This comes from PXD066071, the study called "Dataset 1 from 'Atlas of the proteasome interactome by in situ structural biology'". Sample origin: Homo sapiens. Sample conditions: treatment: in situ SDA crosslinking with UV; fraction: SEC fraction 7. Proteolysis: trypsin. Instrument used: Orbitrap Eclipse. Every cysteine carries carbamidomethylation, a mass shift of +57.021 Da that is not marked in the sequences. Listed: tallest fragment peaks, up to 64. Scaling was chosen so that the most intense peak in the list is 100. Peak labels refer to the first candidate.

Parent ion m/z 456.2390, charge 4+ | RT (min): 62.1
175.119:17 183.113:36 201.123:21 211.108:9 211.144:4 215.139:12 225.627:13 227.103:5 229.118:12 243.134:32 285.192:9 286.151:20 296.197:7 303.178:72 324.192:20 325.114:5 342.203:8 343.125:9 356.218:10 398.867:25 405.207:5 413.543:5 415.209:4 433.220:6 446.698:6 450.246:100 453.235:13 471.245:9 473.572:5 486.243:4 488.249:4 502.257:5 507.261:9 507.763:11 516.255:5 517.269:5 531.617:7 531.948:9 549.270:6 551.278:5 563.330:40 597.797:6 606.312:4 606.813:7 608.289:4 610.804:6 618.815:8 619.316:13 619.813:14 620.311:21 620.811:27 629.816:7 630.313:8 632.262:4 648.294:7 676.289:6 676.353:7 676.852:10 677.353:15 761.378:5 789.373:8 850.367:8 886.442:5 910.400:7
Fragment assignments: y(1) 175.119; a(2) 201.123; b(2)-H2O 211.108; int. LP 211.144; int. LT 215.139; y(3)++ 225.627; b(2) 229.118; int. IE 243.134; y(2)-NH3 286.151; y(2) 303.178; b(3)-H2O 324.192; b(3) 342.203; int. IEL 356.218; y(3)-NH3 433.220; y(3) 450.246; b(4)-H2O 453.235; b(4) 471.245; y(4) 563.330; y(10)-H2O++ 610.804; y(10)++ 619.813; y(10)++ isotope 620.311; y(10)++ 2nd isotope 620.811; int. PLTNPE[Cation:Al] 676.289; y(11)++ 676.353; y(11)++ isotope 676.852; y(11)++ 2nd isotope 677.353; y(7)-NH3 910.400
Call: EVIELPLTNPELFQR and an aluminium ion in place of three protons (+23.958 Da), position not fixed by the fragments (highly likely)
Protein match: 26S proteasome regulatory subunit 10B (PSMC6, P62333)
Location: 147-161
Organism: Homo sapiens